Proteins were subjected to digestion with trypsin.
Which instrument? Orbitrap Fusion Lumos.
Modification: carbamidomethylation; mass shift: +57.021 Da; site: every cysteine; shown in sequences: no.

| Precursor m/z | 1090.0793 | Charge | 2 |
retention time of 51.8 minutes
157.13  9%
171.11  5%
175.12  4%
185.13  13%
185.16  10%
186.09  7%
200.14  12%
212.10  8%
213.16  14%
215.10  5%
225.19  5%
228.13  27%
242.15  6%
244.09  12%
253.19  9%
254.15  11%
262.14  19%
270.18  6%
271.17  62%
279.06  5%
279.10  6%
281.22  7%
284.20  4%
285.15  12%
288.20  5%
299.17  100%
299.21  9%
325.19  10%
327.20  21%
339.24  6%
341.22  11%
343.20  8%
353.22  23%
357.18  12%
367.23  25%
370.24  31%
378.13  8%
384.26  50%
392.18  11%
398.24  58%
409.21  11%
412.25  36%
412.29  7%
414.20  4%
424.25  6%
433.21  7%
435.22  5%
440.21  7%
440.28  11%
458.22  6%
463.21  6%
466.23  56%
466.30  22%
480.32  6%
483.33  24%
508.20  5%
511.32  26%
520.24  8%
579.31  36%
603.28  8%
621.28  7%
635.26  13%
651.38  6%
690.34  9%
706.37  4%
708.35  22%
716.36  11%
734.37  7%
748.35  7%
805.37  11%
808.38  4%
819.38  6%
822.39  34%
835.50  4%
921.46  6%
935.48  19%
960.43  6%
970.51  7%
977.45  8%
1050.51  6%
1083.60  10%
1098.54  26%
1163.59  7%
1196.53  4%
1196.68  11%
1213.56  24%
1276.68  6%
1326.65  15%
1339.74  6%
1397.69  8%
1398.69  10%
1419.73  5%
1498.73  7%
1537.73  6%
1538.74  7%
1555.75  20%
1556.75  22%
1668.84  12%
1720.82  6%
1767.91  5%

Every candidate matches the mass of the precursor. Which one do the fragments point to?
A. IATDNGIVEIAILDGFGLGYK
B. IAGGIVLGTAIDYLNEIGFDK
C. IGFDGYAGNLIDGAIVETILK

The answer is B. Count of matched b and y ions: 1 for A, 20 for B and 2 for C.

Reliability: confident
Identified fragments:
y2 262.14
y3 409.21
y4 466.23
y5 579.31
y6 708.35
y7 822.39
y8 935.48
y9 1098.54
y10 1213.56
y11 1326.65
y12 1397.69
y13 1498.73
y14 1555.75
y15 1668.84
y16 1767.91
b2 185.13
b3 242.15
b4 299.17
b5 412.25
b6 511.32
y3-NH3 392.18
y6-H2O 690.34
y7-NH3 805.37
y10-NH3 1196.53
y14-H2O 1537.73
y14-NH3 1538.74
b10-H2O 835.50
a2 157.13
a4 271.17
a5 384.26
a6 483.33
GI internal 171.11
IV-CO internal 185.16
AGG internal 186.09
LN-CO internal 200.14
IV internal 213.16
LN internal 228.13
NE internal 244.09
GIV internal 270.18
DY internal 279.10
GGIV internal 327.20
LGTA internal 343.20
LNE internal 357.18
NEIG internal 414.20
IGFD internal 433.21
AIDY internal 463.21
YLNE internal 520.24
y12 isotope 1398.69
y14 isotope 1556.75